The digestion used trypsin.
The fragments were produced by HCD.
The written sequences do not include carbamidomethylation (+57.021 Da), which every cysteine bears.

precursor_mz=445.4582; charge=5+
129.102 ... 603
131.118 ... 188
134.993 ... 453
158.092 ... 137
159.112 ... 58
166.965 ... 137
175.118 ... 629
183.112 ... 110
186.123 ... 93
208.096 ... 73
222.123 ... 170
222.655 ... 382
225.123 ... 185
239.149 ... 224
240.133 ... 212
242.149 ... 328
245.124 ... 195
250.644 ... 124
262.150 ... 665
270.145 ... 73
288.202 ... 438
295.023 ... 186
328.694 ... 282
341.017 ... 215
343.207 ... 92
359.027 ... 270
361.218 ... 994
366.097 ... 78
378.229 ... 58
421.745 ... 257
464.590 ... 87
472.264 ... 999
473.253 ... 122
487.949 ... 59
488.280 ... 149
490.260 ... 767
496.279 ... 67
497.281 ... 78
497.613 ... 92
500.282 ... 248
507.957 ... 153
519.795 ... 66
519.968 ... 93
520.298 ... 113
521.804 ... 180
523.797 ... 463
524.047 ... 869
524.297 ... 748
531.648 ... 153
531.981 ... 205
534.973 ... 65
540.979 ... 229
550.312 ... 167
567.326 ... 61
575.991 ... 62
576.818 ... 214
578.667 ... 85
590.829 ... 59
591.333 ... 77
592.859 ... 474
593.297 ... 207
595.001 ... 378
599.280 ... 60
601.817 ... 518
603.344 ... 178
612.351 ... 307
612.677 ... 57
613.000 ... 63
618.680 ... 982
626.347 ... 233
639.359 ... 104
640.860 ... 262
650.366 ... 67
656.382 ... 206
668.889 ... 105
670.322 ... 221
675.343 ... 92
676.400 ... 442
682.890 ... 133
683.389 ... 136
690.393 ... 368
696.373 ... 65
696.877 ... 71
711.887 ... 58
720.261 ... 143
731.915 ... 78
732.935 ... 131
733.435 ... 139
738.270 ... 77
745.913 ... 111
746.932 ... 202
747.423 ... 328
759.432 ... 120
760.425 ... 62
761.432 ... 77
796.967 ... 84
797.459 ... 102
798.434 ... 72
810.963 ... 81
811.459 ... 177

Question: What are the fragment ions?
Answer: {"158.092": "y1-NH3", "175.118": "y1", "225.123": "b2-NH3", "242.149": "b2", "245.124": "y2-NH3", "262.150": "y2", "343.207": "y3-H2O", "361.218": "y3", "490.260": "y4", "507.957": "b15 3+", "540.979": "b16 3+", "575.991": "y16 3+", "592.859": "y11 2+", "595.001": "y17 3+", "603.344": "y5", "618.680": "y18 3+", "650.366": "y12 2+", "759.432": "y7", "761.432": "b15 2+", "810.963": "b16 2+"}

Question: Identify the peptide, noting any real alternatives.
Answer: IQKAGGNVRDGRVLGVLEVSR (99%)

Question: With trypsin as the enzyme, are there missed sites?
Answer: The sequence shows 3: after K3, R9 and R12.

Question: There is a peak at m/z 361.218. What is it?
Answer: Peak m/z 361.218 -> y3: the last 3 residues (VSR), charge 1+.

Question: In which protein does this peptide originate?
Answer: Integrin-linked kinase-associated serine/threonine phosphatase 2C (ILKAP, Q9H0C8), residues 271 to 291.

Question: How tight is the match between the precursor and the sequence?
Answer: The computed m/z is 445.4594; the error is therefore -2.8 ppm.